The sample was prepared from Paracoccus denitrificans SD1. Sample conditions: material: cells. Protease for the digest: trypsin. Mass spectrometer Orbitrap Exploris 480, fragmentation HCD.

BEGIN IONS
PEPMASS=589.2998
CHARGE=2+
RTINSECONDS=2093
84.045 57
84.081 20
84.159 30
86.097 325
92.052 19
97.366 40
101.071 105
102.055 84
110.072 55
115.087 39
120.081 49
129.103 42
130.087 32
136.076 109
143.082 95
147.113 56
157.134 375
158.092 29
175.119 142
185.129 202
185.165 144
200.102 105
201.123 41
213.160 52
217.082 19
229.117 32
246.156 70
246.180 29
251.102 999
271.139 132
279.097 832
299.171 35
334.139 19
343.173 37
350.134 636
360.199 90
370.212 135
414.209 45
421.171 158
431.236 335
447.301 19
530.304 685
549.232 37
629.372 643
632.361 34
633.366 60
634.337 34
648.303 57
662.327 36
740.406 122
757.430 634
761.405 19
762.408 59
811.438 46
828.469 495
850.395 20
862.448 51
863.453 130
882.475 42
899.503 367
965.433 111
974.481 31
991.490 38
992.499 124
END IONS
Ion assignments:
ion	m/z
y1 +R	175.12
y2 +A	246.16
y3 +N	360.20
y4 +A	431.24
y5 +V	530.30
y6 +V	629.37
y7 +Q	757.43
y8 +A	828.47
y9 +A	899.50
b2 +DY	279.10
b3 +A	350.13
b4 +A	421.17
b5 +Q	549.23
b6 +V	648.30
y1-NH3	158.09
y3-NH3	343.17
y4-NH3	414.21
y7-NH3	740.41
y8-NH3	811.44
y9-NH3	882.48
a2	251.10
int AA-CO	115.09
int AA	143.08
int AQ	200.10
int AAQ	271.14
int AQV	299.17
immonium Q-NH3	84.05
immonium Q	101.07
immonium Y	136.08
Assignment: DYAAQVVANAR
Confidence: near certain
Modified residues: none; Molecular formula: C50H80N16O17; Precursor mass error: -3.1 ppm; Bond coverage: 9 of 10; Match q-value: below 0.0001; Organism: Paracoccus denitrificans; Measured neutral mass: 1176.585 Da
Likely also present: ALETEGESLVK, charge 2, m/z 588.31; its peaks: y1 147.11, b2 185.13, y2 246.18, y6 632.36, y7 761.41, y8 862.45, y9 991.49